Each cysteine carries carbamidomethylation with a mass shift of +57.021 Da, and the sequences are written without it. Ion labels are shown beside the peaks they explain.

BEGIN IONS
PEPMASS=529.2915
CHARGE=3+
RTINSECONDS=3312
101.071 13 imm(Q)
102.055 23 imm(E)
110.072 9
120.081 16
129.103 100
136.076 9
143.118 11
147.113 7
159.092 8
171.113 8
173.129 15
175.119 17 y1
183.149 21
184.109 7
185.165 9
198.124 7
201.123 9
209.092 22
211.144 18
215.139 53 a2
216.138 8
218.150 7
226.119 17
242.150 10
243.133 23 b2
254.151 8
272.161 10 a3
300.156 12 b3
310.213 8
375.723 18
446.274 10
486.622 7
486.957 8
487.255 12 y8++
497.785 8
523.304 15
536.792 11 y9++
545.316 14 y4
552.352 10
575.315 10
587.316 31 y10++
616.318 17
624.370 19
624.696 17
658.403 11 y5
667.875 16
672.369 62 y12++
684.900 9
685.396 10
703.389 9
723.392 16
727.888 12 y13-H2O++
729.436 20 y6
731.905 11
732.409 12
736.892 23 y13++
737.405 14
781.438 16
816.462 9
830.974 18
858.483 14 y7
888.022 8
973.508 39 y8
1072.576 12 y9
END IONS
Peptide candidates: {"LEGLTVDEAIQNKR": "confident, 99%"}
Mods: none
Molecular formula: C67H116N20O24
Theoretical neutral mass: 1584.8471 Da
Precursor mass error: +3.5 ppm
Share of listed intensity explained: 40%
Neutral mass: 1584.853 Da
Specificity: one end was not made by the enzyme

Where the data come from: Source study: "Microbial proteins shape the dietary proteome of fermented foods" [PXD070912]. Experimental condition: material: tempeh; extract: SDS lysate, S-Trap tryptic peptides. Cleaved with trypsin. Instrument and fragmentation method: Orbitrap Exploris 480, HCD.